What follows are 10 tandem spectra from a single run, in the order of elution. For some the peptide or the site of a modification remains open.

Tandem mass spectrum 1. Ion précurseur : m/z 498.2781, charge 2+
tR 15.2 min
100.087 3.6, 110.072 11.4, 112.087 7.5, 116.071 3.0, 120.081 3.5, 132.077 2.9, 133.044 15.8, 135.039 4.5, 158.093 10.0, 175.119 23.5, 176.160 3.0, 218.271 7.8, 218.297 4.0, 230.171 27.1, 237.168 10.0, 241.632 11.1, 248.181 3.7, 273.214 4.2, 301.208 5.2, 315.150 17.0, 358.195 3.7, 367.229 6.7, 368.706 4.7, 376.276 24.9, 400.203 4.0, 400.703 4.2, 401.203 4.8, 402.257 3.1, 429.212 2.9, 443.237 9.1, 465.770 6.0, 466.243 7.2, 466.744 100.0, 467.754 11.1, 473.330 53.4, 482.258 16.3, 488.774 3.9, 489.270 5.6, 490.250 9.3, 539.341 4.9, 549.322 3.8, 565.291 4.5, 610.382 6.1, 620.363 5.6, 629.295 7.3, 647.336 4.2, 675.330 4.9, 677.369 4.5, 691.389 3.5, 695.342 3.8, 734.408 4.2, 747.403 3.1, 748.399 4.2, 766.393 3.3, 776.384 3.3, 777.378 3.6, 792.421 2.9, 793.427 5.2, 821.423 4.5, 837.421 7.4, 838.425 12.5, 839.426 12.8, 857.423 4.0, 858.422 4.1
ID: [TMT6plex]-ATFAGGSR (very likely, 90%)
Formula: C40[13C]4H71N12[15N]O13
Intensity explained: 20%
Backbone bonds with an ion: 7 of 7
Source protein: Furry-like protein (Fry, C0IXW6)
Annotated peaks: 175.12 (y1) | 695.34 (y7) | 301.21 (b1) | 402.26 (b2) | 549.32 (b3) | 620.36 (b4) | 677.37 (b5) | 734.41 (b6) | 821.42 (b7) | 158.09 (y1-NH3) | 273.21 (a1) | 489.27 (precursor-H2O++) | 112.09 (Imm-R-NH3) | 120.08 (Imm-F) | 230.17 (whole tag)

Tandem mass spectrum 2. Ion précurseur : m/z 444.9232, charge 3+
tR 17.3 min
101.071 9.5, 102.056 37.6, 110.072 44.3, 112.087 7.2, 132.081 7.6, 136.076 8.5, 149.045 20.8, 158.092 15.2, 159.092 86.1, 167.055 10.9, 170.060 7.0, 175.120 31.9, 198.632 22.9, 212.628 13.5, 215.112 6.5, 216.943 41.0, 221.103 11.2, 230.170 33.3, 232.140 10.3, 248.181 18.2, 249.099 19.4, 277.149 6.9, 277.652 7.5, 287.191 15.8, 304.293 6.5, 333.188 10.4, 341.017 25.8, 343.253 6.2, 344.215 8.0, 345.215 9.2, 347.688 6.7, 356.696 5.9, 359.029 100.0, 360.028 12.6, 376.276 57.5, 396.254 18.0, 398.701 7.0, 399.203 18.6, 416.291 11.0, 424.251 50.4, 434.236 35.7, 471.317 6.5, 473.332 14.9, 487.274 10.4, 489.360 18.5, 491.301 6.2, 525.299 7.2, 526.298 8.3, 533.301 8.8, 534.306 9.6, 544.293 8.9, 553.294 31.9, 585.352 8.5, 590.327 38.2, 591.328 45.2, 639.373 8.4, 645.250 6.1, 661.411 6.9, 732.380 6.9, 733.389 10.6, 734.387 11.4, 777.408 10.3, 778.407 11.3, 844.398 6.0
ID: [TMT6plex]-EQGQGDLK[TMT6plex] (very likely, 90%)
Formula: C51[13C]8H99N13[15N]2O19
Intensity explained: 16%
Backbone bonds with an ion: 5 of 7
Annotated peaks: 376.28 (y1) | 489.36 (y2) | 661.41 (y4) | 487.27 (b2) | 544.29 (b3) | 844.40 (b6) | 101.07 (Imm-Q) | 102.06 (Imm-E) | 230.17 (whole tag)
Probably co-isolated: [TMT6plex]-GHEWGVTTGR (3+, m/z 443.57): 175.12 (y1) | 232.14 (y2) | 333.19 (y3) | 424.25 (b2) | 434.24 (y4) | 553.29 (b3) | 590.33 (y6)

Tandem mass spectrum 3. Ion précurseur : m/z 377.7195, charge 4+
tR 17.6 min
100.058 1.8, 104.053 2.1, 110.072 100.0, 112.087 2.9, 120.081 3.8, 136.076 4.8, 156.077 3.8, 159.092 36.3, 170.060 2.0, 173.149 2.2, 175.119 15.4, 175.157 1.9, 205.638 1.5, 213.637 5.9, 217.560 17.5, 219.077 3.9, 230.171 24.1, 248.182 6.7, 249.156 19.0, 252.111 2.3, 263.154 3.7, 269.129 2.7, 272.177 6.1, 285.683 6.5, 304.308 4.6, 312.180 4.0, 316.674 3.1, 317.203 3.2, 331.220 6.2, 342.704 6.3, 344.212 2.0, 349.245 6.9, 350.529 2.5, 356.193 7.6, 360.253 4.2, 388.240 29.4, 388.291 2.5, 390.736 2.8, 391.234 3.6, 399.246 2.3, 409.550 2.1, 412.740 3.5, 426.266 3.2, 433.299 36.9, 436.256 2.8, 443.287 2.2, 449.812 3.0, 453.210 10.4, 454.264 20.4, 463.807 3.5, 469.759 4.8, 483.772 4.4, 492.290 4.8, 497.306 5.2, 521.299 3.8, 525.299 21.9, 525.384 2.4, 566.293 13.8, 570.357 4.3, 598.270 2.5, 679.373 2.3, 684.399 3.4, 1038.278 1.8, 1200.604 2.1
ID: [TMT6plex]-TGHWLNHGK[TMT6plex] (near certain, 99%)
Formula: C63[13C]8H108N18[15N]2O16
Intensity explained: 59%
Backbone bonds with an ion: 7 of 8
Source protein: mRNA m(6)A methyltransferase (Mettl3, Q4V8G6)
Annotated peaks: 433.30 (y2) | 570.36 (y3) | 285.68 (y3++) | 684.40 (y4) | 342.70 (y4++) | 399.25 (y5++) | 492.29 (y6++) | 331.22 (b1) | 388.24 (b2) | 525.30 (b3) | 263.15 (b3++) | 356.19 (b4++) | 412.74 (b5++) | 469.76 (b6++) | 390.74 (y5-NH3++) | 483.77 (y6-NH3++) | 497.31 (a3) | 252.11 (internal NH) | 110.07 (Imm-H) | 159.09 (Imm-W) | 230.17 (whole tag)

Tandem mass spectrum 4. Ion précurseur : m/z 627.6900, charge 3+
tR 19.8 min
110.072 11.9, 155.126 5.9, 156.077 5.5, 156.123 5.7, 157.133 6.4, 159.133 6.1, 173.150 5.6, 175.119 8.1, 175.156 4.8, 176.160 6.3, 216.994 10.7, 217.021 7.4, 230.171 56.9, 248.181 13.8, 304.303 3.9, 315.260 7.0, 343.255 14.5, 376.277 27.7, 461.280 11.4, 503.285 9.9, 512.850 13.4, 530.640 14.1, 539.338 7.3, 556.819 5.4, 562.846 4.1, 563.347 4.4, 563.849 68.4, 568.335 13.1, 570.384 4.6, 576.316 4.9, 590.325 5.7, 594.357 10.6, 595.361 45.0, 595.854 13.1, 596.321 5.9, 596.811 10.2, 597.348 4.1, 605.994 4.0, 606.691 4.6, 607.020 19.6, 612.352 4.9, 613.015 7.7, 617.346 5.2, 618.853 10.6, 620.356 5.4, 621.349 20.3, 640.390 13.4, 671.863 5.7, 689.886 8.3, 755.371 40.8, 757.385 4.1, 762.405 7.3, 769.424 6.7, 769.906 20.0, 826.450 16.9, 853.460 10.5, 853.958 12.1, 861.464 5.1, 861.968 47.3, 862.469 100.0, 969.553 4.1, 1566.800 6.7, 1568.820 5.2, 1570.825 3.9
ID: [TMT6plex]-LC[Carbamidomethyl]HDK[TMT6plex]ETYK[TMT6plex] (near certain, 99%)
Formula: C75[13C]12H140N17[15N]3O23S
Intensity explained: 36%
Backbone bonds with an ion: 7 of 8
Source protein: Integral membrane protein 2B (Itm2b, Q5XIE8)
Annotated peaks: 376.28 (y1) | 539.34 (y2) | 640.39 (y3) | 769.42 (y4) | 563.85 (y5++) | 689.89 (y7++) | 769.91 (y8++) | 343.26 (b1) | 503.29 (b2) | 755.37 (b4) | 556.82 (b5++) | 671.86 (b7++) | 315.26 (a1) | 612.35 (a3) | 110.07 (Imm-H) | 230.17 (whole tag)

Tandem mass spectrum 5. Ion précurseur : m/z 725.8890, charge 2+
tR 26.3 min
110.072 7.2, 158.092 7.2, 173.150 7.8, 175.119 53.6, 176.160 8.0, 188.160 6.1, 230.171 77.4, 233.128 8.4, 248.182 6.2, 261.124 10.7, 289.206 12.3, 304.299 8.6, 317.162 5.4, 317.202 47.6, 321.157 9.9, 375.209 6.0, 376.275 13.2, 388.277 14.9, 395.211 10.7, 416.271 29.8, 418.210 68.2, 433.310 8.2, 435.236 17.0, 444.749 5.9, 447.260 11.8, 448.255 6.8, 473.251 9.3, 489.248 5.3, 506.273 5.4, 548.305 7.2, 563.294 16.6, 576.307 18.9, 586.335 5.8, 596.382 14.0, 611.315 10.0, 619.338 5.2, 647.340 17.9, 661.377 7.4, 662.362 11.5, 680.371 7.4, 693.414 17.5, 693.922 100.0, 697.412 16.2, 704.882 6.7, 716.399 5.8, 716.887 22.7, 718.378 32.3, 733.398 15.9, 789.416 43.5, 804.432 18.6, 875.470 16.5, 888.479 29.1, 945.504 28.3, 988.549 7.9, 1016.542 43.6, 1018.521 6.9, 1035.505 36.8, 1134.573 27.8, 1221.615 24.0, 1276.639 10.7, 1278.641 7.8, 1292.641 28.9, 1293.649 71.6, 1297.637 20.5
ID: [TMT6plex]-SVC[Carbamidomethyl]AAAVGAPYR (near certain, 99%)
Formula: C60[13C]4H104N17[15N]O18S
Intensity explained: 61%
Backbone bonds with an ion: 10 of 11
Source protein: Golgin subfamily A member 4 (Golga4, Q5U4E6)
Annotated peaks: 175.12 (y1) | 435.24 (y3) | 506.27 (y4) | 563.29 (y5) | 662.36 (y6) | 733.40 (y7) | 804.43 (y8) | 875.47 (y9) | 1035.51 (y10) | 1134.57 (y11) | 317.20 (b1) | 416.27 (b2) | 576.31 (b3) | 647.34 (b4) | 718.38 (b5) | 789.42 (b6) | 888.48 (b7) | 945.50 (b8) | 1016.54 (b9) | 158.09 (y1-NH3) | 321.16 (y2-NH3) | 418.21 (y3-NH3) | 489.25 (y4-NH3) | 289.21 (a1) | 388.28 (a2) | 548.31 (a3) | 988.55 (a9) | 716.89 (precursor-H2O++) | 233.13 (internal PY-CO) | 261.12 (internal PY) | 230.17 (whole tag)

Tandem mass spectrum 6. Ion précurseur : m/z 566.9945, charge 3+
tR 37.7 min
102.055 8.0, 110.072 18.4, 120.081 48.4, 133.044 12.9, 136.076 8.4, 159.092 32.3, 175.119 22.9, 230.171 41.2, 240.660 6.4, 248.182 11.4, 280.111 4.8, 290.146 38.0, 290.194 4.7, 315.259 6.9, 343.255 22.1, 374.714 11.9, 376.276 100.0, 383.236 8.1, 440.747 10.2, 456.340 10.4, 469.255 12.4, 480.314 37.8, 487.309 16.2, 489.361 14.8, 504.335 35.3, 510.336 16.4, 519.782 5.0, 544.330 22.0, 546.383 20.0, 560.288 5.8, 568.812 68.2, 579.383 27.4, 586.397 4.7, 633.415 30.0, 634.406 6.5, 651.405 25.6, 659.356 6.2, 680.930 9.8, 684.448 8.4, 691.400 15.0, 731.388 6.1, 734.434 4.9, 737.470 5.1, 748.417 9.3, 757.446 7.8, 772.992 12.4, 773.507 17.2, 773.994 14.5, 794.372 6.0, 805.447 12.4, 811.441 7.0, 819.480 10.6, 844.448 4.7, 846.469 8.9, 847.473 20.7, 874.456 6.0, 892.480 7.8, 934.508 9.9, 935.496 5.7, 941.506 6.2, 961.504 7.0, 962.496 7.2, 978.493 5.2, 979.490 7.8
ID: [TMT6plex]-IHVWNGESGIK[TMT6plex] picked at isotope +1 (very likely, 90%)
Formula: C72[13C]8H126N18[15N]2O20
Intensity explained: 38%
Backbone bonds with an ion: 9 of 10
Annotated peaks: 376.28 (y1) | 489.36 (y2) | 546.38 (y3) | 633.42 (y4) | 819.48 (y6) | 343.26 (b1) | 480.31 (b2) | 240.66 (b2++) | 579.38 (b3) | 290.19 (b3++) | 383.24 (b4++) | 315.26 (a1) | 102.06 (Imm-E) | 110.07 (Imm-H) | 159.09 (Imm-W) | 230.17 (whole tag)

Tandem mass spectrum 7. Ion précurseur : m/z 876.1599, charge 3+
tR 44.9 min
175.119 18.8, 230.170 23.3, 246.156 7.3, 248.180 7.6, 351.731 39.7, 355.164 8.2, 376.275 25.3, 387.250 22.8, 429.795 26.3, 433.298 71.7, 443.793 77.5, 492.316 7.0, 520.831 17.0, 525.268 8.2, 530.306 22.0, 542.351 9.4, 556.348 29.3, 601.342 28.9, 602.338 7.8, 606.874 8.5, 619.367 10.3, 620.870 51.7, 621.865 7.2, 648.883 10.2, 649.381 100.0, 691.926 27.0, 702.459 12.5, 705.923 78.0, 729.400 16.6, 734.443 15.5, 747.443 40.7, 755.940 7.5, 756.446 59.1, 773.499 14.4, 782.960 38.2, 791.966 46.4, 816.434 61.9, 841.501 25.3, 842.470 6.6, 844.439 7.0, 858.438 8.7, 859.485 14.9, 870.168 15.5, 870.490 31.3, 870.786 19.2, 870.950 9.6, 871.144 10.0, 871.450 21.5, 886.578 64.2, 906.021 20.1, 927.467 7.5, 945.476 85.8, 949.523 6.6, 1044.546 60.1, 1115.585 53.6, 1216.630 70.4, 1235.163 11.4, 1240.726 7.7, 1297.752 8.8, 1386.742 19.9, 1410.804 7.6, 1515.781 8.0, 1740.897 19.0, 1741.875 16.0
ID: [TMT6plex]-K[TMT6plex]DALPGAEGLTAVESQAGNLAR (near certain, 99%)
Formula: C107[13C]8H194N30[15N]2O37
Intensity explained: 78%
Backbone bonds with an ion: 18 of 21
Source protein: ATP-binding cassette sub-family A member 2 (Abca2, Q9ESR9)
Annotated peaks: 175.12 (y1) | 246.16 (y2) | 530.31 (y5) | 601.34 (y6) | 729.40 (y7) | 816.43 (y8) | 945.48 (y9) | 1044.55 (y10) | 1115.59 (y11) | 1216.63 (y12) | 1386.74 (y14) | 1515.78 (y15) | 1740.90 (y18) | 870.95 (y18++) | 702.46 (b2) | 351.73 (b2++) | 773.50 (b3) | 387.25 (b3++) | 886.58 (b4) | 443.79 (b4++) | 492.32 (b5++) | 520.83 (b6++) | 556.35 (b7++) | 1240.73 (b8) | 620.87 (b8++) | 1297.75 (b9) | 649.38 (b9++) | 705.92 (b10++) | 756.45 (b11++) | 791.97 (b12++) | 841.50 (b13++) | 906.02 (b14++) | 927.47 (y9-H2O) | 747.44 (b11-H2O++) | 782.96 (b12-H2O++) | 870.49 (precursor-NH3+++) | 355.16 (internal PGAE) | 525.27 (internal PGAEGL) | 230.17 (whole tag)

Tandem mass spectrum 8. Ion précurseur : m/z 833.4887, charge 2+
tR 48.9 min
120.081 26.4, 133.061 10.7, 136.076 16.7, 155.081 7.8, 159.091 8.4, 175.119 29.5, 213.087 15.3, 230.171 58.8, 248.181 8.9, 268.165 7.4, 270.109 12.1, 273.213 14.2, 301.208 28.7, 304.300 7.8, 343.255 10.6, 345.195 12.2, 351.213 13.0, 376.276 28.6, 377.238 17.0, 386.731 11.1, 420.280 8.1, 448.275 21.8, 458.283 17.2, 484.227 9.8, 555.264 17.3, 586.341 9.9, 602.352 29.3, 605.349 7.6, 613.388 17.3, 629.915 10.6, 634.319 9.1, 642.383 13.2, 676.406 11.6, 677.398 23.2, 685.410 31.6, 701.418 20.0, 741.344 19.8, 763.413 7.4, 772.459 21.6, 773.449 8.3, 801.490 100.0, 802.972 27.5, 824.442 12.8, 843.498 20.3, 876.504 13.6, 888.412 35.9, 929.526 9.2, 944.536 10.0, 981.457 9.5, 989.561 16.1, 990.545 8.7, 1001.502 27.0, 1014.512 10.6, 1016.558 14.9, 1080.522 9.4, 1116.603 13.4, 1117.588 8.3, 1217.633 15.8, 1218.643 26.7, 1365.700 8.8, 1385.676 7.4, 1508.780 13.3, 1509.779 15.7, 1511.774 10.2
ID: [TMT6plex]-DIFTGLIGPM[Oxidation]K[TMT6plex] (very likely, 90%)
Formula: C71[13C]8H130N14[15N]2O20S
Intensity explained: 32%
Backbone bonds with an ion: 7 of 10
Source protein: Ceruloplasmin (Cp, P13635)
Annotated peaks: 376.28 (y1) | 677.40 (y4) | 345.20 (b1) | 458.28 (b2) | 605.35 (b3) | 763.41 (b5) | 876.50 (b6) | 602.35 (y3-H2O) | 613.39 (y4-CH4SO) | 773.45 (y5-NH3) | 801.49 (precursor-CH4SO++) | 120.08 (Imm-F) | 230.17 (whole tag)

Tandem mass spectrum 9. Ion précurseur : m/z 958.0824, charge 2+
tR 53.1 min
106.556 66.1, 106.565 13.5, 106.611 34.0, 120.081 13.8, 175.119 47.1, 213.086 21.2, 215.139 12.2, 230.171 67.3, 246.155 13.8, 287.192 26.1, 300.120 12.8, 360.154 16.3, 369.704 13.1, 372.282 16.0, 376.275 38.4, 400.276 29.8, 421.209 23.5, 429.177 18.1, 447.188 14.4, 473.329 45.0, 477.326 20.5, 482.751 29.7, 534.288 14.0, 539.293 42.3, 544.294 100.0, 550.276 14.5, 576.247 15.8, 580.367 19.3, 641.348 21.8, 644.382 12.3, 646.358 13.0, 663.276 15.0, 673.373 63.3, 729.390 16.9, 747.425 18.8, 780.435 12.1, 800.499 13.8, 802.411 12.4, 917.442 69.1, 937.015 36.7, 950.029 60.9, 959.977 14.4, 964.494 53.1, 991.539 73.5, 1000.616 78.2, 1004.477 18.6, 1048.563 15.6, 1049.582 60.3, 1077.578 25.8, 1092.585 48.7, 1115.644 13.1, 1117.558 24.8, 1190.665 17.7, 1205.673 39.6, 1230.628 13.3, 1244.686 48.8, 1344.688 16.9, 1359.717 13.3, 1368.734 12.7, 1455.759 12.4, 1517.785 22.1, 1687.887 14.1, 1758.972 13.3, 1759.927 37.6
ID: [TMT6plex]-LFQEPLMLQIPK[TMT6plex] (toss-up, 60%)
Annotated peaks: 376.28 (y1) | 473.33 (y2) | 747.43 (b4) | 120.08 (Imm-F) | 230.17 (whole tag)
Probably co-isolated: [TMT6plex]-GLGTDEDSILNLLTAR (2+, m/z 959.03): 175.12 (y1) | 246.16 (y2) | 400.28 (b2) | 673.37 (b5) | 800.50 (y7) | 802.41 (b6) | 917.44 (b7) | 1000.62 (y9) | 1004.48 (b8) | 1115.64 (y10) | 1117.56 (b9) | 1244.69 (y11) | 1344.69 (b11) | 1359.72 (y12) | 1517.79 (y14)

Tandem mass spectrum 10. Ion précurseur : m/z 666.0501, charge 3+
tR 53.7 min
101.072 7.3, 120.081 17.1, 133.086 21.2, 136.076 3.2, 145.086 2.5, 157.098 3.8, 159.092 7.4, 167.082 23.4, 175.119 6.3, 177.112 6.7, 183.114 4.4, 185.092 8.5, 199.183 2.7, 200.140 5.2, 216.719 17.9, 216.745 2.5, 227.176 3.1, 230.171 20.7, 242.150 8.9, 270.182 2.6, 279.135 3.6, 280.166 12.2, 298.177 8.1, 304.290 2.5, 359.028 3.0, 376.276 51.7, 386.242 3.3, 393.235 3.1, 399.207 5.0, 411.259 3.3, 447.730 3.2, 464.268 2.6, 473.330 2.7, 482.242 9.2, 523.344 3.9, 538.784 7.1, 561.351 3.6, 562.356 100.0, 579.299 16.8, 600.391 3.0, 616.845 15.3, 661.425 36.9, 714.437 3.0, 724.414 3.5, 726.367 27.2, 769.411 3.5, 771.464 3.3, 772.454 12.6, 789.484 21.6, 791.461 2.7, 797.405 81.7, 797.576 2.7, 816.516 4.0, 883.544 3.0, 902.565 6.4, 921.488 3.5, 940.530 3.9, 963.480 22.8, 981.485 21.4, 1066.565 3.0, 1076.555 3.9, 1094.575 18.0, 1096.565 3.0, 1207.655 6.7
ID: [TMT6plex]-YADFAPSLLQVWK[TMT6plex] (near certain, 99%)
Formula: C91[13C]8H148N18[15N]2O23
Intensity explained: 77%
Backbone bonds with an ion: 11 of 12
Source protein: UPF2, regulator of nonsense mediated mRNA decay (Upf2, A0ABK0L3P4)
Annotated peaks: 376.28 (y1) | 562.36 (y2) | 661.43 (y3) | 789.48 (y4) | 902.57 (y5) | 393.24 (b1) | 464.27 (b2) | 579.30 (b3) | 726.37 (b4) | 797.41 (b5) | 981.49 (b7) | 1094.58 (b8) | 1207.66 (b9) | 772.45 (y4-NH3) | 963.48 (b7-H2O) | 1076.56 (b8-H2O) | 769.41 (a5) | 157.10 (internal PS-CO) | 167.08 (internal PS-H2O) | 185.09 (internal PS) | 199.18 (internal LL-CO) | 227.18 (internal LL) | 242.15 (internal LQ) | 280.17 (internal PSL-H2O) | 298.18 (internal PSL) | 411.26 (internal PSLL) | 101.07 (Imm-Q) | 120.08 (Imm-F) | 136.08 (Imm-Y) | 159.09 (Imm-W) | 230.17 (whole tag)

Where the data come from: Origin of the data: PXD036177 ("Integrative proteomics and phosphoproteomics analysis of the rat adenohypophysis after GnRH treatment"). The analysed material came from Rattus norvegicus. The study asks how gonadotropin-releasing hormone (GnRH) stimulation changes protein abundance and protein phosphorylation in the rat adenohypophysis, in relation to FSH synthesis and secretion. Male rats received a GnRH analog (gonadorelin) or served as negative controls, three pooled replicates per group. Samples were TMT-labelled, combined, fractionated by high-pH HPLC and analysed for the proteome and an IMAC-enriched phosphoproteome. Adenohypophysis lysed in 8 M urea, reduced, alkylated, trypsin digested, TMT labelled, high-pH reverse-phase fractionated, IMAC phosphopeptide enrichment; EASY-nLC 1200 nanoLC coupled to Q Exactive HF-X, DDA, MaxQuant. The proteins were cleaved with trypsin. Precursors were fragmented using HCD.